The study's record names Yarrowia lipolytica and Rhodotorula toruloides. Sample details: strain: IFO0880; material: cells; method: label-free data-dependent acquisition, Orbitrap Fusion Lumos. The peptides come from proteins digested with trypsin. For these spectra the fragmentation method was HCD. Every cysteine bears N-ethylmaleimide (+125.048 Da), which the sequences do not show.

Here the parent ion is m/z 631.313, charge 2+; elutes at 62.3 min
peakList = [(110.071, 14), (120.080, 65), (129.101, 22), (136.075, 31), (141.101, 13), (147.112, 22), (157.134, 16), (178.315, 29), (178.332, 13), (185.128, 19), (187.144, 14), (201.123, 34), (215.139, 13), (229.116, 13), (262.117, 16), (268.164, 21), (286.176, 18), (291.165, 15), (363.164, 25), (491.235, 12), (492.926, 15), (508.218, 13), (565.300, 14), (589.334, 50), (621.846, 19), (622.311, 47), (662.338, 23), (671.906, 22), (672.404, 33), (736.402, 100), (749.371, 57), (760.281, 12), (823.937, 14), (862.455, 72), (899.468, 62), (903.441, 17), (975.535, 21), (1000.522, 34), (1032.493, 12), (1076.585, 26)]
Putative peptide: GGFTYFGQLSGK
ID confidence: 0.99
Modifications: none | Monoisotopic mass: 1260.6139 Da | Explained intensity: 49% | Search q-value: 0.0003 | Measured neutral mass: 1260.611 Da | Residues the ladder does not order: G1-F3, G7-L9, S10-G11
Marked peaks:
| m/z | ion |
|---|---|
| 120.080 | Imm-F |
| 129.101 | y1-18 |
| 136.075 | Imm-Y |
| 147.112 | y1 |
| 201.123 | int(LS) |
| 262.117 | b3 |
| 291.165 | y3 |
| 363.164 | b4 |
| 508.218 | b5-18 |
| 589.334 | y6 |
| 622.311 | precursor-18^2+ |
| 736.402 | y7 |
| 899.468 | y8 |
| 1000.522 | y9 |